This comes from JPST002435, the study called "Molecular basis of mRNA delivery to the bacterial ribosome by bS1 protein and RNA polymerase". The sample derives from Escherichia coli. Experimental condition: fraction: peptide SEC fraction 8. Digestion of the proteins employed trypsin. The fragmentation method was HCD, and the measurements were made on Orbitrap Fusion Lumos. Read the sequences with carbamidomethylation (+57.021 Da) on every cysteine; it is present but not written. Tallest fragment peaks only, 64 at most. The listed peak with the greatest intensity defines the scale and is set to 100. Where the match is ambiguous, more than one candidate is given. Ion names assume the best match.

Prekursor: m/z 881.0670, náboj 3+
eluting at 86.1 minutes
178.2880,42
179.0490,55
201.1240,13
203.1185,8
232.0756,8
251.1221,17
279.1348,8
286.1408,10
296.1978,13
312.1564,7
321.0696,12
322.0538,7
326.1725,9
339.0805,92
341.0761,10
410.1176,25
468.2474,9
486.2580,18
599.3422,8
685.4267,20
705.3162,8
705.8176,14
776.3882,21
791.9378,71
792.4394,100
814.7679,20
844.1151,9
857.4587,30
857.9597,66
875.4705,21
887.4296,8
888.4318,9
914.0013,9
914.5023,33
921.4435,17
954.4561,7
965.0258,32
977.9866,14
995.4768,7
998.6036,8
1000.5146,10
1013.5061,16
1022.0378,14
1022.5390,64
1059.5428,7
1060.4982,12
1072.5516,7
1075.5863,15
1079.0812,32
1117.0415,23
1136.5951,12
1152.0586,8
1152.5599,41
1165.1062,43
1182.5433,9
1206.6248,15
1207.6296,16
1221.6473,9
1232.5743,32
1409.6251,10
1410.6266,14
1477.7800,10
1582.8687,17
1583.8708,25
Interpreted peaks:
m/z 179.05: y1
m/z 251.12: a2
m/z 321.07: y2-H2O
m/z 339.08: y2
m/z 410.12: y3
m/z 995.48: b17++
m/z 1152.06: b20++
m/z 1232.57: b11
m/z 1409.63: y11
m/z 1410.63: y11 isotope
What it could be:
1) FMPLDTENGQVPERLDFELACC, probability 90%
Chemical formula: C113H173N29O38S3; Precursor error: +5.0 ppm; Bonds covered: 5 of 21; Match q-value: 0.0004; Protein: Cell division protein ZapD (zapD, Q8X988); Order not shown by the fragments: F1-V11, P12-F17, E18-L19
Further peaks fit a co-eluting peptide: LSLGDLDTLMPQDMINAKPISAAVK, 3+, precursor 881.14. Ions: b2 201.12, b5 486.26, b6 599.34, y7 685.43, y10 998.60, b10 1059.54, y15 1582.87